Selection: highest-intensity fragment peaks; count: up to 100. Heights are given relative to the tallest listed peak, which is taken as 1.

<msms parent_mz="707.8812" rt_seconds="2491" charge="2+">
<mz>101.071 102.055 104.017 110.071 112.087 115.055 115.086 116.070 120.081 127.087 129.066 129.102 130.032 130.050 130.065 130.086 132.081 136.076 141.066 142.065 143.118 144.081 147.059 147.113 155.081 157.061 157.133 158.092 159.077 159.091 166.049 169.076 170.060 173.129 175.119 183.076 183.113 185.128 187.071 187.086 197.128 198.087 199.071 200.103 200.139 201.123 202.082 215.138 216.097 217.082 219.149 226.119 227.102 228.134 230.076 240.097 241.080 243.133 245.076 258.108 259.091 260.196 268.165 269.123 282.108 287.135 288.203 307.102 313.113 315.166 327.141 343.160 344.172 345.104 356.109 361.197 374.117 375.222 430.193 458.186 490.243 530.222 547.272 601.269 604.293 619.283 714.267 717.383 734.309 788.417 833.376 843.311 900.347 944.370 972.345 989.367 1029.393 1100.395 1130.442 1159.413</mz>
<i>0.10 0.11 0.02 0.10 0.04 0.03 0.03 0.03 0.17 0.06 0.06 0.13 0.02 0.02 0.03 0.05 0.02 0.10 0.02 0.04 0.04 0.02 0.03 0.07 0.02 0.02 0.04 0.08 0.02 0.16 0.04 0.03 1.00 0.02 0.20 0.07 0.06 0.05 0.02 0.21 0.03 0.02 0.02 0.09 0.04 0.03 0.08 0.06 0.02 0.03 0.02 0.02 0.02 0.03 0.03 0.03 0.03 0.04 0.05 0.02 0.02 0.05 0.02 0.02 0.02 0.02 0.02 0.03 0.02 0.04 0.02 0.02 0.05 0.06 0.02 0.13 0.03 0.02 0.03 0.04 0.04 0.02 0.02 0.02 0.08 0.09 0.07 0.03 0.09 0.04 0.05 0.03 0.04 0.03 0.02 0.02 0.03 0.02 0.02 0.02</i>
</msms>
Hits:
- AQSNLLAIGGDDLK: 0.90
Modifications: none | Formula: C60H103N17O22 | Precursor error: +1.1 ppm | Matched intensity: 15% | Cleavages seen: 9 of 13
Fragment ions:
  101.071 imm(Q)
  129.102 y1-H2O
  130.086 y1-NH3
  147.113 y1
  183.076 b2-NH3
  200.103 b2
  260.196 y2
  269.123 b3-H2O
  287.135 b3
  375.222 y3
  547.272 y5
  604.293 y6
  717.383 y7
  788.417 y8

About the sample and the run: The digesting enzyme was trypsin. Frag. method: HCD.